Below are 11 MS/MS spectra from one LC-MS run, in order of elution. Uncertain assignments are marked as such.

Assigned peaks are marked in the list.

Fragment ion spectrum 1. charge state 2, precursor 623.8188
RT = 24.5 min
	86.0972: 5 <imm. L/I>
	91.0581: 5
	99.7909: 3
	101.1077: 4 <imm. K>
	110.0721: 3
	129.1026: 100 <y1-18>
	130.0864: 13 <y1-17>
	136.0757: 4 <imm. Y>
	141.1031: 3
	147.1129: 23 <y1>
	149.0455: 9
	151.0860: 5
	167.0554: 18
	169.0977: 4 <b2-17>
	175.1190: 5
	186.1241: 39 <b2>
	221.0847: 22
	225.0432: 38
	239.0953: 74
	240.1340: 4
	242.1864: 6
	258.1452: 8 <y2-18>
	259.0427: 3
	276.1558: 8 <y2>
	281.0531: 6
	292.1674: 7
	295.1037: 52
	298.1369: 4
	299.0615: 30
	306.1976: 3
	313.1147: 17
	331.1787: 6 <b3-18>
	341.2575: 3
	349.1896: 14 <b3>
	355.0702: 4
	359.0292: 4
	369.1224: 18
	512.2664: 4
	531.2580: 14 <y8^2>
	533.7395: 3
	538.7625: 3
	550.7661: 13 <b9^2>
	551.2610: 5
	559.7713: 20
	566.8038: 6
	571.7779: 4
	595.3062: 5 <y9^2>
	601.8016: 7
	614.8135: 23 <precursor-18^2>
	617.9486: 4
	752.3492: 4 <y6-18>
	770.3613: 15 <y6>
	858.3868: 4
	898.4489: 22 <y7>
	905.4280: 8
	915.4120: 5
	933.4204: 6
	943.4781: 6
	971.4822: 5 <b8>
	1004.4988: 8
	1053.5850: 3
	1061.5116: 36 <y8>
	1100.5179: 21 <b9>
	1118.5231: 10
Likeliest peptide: GKYKEETIEK with a sodium ion in place of a proton (+21.982 Da); the site is not settled
P(correct): 90%

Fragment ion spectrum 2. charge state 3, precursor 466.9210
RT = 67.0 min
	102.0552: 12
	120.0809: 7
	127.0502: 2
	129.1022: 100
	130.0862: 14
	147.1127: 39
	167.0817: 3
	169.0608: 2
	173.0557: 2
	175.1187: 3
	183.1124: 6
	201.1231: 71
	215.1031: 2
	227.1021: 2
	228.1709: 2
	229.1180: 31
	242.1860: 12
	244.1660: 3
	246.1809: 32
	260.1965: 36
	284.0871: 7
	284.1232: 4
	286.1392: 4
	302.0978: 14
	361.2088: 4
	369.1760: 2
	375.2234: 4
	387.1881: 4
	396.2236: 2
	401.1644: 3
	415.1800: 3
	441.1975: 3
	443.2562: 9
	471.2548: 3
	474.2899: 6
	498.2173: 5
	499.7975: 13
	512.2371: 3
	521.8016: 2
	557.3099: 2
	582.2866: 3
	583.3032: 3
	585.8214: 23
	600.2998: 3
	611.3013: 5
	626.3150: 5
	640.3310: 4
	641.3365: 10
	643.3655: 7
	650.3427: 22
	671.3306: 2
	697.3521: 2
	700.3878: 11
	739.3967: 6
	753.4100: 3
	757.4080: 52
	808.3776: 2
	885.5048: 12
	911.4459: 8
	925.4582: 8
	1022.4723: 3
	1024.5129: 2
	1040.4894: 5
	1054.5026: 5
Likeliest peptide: unknown

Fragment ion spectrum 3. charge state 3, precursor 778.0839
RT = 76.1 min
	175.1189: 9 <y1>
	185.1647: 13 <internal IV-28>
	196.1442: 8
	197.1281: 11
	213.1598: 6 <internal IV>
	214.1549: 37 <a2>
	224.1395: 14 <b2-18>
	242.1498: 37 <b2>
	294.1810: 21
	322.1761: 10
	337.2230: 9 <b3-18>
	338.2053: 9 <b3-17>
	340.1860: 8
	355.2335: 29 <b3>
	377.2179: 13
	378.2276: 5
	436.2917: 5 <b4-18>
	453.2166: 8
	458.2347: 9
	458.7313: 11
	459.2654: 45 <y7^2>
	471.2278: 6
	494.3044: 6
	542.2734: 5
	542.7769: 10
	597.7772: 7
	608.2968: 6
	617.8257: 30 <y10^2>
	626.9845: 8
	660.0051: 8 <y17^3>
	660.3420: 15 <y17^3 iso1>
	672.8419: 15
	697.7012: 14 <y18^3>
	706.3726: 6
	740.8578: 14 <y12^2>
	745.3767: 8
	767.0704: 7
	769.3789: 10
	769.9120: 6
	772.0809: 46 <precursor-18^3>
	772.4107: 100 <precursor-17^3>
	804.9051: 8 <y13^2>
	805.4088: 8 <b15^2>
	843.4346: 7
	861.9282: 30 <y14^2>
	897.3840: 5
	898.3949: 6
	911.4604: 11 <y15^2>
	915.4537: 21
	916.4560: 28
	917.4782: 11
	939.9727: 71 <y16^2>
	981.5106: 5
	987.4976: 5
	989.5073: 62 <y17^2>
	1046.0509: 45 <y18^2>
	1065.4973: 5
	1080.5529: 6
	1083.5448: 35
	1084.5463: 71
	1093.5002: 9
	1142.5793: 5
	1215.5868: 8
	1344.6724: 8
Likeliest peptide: QLIVGVNKMDSTEPPYSQK[+42.0470]R
P(correct): 80%

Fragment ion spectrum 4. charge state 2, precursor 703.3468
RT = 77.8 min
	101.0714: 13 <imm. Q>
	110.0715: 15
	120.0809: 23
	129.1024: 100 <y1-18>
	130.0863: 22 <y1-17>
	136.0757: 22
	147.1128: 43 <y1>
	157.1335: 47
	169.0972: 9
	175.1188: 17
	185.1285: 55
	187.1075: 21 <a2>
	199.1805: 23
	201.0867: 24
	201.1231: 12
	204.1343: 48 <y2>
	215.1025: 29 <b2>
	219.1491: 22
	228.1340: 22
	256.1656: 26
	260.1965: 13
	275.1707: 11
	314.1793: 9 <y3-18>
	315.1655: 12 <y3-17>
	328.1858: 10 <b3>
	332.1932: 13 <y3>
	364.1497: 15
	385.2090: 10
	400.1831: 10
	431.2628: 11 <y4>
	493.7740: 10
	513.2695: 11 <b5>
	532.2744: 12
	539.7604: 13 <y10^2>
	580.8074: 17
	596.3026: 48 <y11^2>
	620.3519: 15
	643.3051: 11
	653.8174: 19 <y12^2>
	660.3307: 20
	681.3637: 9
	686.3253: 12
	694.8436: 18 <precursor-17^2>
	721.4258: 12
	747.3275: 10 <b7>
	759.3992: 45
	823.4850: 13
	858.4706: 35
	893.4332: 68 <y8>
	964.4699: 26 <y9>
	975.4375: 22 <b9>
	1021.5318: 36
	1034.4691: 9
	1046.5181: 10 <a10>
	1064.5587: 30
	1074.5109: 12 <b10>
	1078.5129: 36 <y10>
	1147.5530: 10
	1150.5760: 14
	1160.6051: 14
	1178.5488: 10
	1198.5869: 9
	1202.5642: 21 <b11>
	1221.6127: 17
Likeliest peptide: VDINAPDVEVQGK plus a sodium ion in place of a proton (+21.982 Da), site not determined
P(correct): 90%

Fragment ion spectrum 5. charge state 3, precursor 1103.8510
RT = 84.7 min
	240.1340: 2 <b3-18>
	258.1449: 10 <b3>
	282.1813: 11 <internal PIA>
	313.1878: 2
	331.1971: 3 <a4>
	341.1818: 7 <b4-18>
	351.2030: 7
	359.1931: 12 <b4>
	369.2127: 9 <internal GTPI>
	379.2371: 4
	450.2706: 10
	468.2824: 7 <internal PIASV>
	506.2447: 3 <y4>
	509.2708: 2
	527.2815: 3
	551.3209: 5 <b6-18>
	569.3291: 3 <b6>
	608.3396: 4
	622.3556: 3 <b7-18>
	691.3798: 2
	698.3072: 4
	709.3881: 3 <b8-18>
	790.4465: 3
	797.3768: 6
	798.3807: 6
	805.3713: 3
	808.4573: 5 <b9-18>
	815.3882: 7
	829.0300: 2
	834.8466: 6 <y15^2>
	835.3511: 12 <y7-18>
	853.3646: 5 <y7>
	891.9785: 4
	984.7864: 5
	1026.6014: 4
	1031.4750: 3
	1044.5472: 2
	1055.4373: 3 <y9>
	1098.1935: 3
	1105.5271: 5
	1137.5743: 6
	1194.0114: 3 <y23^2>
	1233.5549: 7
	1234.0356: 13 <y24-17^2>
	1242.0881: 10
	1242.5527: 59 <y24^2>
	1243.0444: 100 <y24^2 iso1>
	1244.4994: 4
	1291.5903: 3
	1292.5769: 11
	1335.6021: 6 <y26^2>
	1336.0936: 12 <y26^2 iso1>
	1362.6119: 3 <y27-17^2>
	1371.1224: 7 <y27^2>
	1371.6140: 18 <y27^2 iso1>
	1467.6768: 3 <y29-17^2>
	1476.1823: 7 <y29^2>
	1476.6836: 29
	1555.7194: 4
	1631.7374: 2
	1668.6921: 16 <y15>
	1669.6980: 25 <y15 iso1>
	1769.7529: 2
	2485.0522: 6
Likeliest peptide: TVGTPIASVPGSTN[+0.9840]TGTVPGSEKDSDSMETEEK
P(correct): 75%

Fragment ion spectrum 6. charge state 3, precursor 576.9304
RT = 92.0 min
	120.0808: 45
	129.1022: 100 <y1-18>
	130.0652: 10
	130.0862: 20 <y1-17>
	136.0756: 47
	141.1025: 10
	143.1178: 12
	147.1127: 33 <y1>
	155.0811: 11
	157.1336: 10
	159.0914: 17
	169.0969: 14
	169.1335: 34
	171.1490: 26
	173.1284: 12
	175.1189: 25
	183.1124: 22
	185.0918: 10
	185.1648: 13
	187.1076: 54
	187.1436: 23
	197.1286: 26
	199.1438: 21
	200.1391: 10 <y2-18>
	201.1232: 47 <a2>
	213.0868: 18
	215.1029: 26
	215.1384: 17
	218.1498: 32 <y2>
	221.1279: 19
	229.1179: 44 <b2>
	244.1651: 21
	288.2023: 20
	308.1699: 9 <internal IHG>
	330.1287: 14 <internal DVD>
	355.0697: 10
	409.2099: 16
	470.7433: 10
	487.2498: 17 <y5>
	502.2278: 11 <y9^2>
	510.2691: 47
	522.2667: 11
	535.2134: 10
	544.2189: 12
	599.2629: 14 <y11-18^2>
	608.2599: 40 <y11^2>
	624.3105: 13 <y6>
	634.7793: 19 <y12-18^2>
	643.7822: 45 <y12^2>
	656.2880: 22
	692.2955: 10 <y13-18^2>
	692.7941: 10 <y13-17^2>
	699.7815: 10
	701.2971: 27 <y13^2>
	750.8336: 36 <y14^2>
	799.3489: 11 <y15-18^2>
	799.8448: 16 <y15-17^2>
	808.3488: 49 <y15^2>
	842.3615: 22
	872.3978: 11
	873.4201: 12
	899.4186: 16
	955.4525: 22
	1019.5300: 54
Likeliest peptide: IDVDAPDIDIHGPDAK plus a calcium ion in place of two protons (+37.947 Da), site not determined
P(correct): 90%

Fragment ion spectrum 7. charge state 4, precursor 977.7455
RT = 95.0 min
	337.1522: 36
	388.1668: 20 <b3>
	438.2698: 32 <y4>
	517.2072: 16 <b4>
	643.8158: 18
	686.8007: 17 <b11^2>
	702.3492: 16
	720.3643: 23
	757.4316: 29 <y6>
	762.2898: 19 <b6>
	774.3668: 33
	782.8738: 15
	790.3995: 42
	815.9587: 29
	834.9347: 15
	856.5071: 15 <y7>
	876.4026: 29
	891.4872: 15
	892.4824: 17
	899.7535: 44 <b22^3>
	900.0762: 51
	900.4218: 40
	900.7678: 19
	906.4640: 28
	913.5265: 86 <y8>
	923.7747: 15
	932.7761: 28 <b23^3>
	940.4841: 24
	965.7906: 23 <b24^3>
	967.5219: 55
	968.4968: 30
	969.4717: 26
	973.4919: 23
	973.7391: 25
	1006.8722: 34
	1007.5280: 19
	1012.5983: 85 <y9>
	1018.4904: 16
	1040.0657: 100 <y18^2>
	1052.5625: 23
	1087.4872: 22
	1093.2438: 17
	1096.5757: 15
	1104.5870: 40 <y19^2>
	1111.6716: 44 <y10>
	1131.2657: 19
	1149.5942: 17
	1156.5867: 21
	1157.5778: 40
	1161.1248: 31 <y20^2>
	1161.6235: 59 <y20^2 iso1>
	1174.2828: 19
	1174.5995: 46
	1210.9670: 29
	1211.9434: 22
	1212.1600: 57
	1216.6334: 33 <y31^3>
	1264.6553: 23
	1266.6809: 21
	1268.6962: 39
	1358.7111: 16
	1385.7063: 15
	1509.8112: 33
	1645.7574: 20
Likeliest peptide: MQQENMKPQEQLTLEPYERDHAVVVGVYRPPPK isolated at M+1
P(correct): 60%
Lower-ranked matches: MQQEN[+0.9840]MKPQEQLTLEPYERDHAVVVGVYRPPPK (10%); MQQENMKPQEQ[+0.9840]LTLEPYERDHAVVVGVYRPPPK (5%); MQQENMKPQ[+0.9840]EQLTLEPYERDHAVVVGVYRPPPK (5%)

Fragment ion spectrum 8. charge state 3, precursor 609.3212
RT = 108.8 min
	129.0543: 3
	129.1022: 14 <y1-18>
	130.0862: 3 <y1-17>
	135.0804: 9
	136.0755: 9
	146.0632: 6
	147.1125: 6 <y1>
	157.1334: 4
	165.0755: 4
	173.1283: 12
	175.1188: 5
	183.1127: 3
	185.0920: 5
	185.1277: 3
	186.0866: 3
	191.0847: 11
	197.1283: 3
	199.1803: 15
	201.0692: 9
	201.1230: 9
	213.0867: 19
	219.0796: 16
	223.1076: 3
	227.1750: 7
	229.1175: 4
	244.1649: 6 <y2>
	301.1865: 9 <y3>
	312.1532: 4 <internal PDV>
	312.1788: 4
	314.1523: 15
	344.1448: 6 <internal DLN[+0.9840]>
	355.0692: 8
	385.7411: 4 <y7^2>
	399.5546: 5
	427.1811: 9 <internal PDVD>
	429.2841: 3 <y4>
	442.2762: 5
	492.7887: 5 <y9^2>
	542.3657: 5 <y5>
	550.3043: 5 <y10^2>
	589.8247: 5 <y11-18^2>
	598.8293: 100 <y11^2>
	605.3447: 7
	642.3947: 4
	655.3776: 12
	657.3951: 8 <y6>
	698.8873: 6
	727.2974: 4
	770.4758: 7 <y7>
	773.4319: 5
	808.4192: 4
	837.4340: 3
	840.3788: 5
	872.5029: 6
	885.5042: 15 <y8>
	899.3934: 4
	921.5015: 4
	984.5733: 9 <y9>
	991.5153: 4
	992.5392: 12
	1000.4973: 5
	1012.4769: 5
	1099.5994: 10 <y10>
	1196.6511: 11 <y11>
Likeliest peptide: APNISM[+15.9949]PDVDLN[+0.9840]LKGPK
P(correct): 85%
Formula: C79H132N20O27S | Error: +6.9 ppm | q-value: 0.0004 | Residues the ladder does not order: A1-M6

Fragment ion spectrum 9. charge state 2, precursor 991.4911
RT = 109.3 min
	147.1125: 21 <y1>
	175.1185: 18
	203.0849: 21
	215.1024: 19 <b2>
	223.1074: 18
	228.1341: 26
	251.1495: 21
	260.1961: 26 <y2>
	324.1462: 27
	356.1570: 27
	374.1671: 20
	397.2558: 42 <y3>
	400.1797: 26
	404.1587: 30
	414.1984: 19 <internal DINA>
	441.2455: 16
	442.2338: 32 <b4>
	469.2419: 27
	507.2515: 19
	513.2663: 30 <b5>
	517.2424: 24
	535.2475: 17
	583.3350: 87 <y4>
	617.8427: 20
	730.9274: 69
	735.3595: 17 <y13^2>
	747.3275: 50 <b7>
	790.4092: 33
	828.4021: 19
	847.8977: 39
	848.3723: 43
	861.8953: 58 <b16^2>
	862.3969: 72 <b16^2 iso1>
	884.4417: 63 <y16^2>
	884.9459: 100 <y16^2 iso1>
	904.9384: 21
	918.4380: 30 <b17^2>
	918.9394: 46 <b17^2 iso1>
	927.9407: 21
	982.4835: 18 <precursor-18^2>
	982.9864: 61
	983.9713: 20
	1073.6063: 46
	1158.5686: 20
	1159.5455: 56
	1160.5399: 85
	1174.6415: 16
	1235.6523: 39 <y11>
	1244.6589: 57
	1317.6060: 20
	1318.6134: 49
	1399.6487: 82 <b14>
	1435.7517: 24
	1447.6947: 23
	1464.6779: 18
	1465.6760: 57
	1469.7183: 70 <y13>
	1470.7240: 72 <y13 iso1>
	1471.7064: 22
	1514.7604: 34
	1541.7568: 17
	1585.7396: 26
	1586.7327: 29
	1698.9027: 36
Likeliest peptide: VDINAPDVGVQGPDWHLK + a sodium ion in place of a proton (+21.982 Da) (site open)
P(correct): 40%

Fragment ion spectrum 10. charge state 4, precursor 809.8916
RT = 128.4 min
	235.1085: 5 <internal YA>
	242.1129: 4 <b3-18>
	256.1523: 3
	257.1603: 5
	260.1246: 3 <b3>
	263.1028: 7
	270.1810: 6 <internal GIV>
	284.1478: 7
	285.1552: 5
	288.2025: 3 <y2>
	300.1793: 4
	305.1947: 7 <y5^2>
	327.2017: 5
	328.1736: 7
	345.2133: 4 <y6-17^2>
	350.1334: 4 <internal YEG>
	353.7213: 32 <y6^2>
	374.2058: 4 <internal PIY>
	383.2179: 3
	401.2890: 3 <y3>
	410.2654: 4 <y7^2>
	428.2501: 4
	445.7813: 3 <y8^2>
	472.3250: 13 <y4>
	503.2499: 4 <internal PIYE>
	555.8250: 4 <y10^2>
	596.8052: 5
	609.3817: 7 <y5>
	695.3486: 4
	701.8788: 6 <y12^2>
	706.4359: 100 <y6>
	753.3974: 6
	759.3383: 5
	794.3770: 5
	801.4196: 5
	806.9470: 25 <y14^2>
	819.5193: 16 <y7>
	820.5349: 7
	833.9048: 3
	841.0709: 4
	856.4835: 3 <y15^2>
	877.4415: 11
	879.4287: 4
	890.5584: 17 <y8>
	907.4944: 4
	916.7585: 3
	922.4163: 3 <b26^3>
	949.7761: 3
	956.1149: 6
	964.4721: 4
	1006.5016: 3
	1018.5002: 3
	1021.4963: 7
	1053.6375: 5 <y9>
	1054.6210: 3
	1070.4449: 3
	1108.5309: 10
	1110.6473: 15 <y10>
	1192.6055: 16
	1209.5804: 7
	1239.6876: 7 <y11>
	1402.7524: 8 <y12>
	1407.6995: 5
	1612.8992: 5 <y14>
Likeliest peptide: TTGIVMDSGDGVTHTVPIYEGYALPHAILR and an iron(III) ion in place of three protons (+52.911 Da), position not fixed by the fragments
P(correct): 90%

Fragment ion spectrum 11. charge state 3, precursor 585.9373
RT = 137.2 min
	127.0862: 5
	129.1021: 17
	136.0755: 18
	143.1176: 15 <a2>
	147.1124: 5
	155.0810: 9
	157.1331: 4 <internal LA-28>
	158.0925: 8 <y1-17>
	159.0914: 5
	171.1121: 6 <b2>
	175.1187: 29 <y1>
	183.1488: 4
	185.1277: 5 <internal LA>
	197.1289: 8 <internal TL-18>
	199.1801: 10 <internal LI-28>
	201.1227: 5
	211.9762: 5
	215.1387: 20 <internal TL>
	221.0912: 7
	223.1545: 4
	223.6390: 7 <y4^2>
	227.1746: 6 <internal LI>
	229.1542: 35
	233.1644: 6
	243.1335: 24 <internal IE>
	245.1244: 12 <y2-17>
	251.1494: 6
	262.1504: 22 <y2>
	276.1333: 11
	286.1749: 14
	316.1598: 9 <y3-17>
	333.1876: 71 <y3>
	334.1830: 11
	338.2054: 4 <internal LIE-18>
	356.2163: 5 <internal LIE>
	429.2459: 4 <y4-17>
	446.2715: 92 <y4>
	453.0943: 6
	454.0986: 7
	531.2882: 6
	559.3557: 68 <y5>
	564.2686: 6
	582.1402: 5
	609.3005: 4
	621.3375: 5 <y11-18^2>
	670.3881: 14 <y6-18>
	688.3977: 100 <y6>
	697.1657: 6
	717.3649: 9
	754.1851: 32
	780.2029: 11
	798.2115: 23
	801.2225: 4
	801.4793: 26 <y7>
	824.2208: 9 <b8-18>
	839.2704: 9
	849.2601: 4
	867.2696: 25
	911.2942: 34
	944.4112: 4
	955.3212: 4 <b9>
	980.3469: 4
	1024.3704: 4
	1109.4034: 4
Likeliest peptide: GLGTDEDTLIEILASR, carrying an iron(III) ion in place of three protons (+52.911 Da) at an undetermined site
P(correct): 90%

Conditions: The study covers Homo sapiens and Mus musculus. Cleaved with trypsin. The instrument was Q Exactive.